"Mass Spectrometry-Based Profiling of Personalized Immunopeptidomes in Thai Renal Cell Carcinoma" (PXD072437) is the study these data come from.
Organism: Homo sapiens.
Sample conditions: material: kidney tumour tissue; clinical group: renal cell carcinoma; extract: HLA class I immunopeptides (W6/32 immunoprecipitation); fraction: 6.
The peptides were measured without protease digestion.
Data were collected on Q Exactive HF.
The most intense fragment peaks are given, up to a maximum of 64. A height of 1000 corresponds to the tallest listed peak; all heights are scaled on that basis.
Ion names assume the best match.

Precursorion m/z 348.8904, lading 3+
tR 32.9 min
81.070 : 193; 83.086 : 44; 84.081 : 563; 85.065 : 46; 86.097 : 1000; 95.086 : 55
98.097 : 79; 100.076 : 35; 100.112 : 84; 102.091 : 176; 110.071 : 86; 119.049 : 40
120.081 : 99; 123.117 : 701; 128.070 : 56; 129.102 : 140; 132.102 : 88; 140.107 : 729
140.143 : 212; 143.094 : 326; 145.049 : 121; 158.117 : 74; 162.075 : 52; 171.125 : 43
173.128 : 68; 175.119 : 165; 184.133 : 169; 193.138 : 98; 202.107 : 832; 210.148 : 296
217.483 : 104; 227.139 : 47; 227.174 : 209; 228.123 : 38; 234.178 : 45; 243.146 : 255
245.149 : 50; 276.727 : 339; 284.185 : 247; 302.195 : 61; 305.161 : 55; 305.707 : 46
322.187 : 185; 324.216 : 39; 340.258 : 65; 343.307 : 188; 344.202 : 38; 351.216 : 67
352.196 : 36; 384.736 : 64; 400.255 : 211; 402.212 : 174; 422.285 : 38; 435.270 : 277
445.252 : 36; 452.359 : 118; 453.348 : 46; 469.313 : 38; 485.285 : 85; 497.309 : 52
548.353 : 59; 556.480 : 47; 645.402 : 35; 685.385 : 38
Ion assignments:
175.119	y1
322.187	y2
435.270	y3
548.353	y4
645.402	y5
400.255	b4
497.309	b5
305.161	y2-NH3
469.313	a5
84.081	Imm-K-NH3
86.097	Imm-L/I
120.081	Imm-F
Peptide matches:
1. KTGLPLIFR - high
Mods: none
Formula: C50H85N13O11
Calculated mass: 1043.6492 Da
Matched intensity: 27%
Measured neutral mass: 1043.649 Da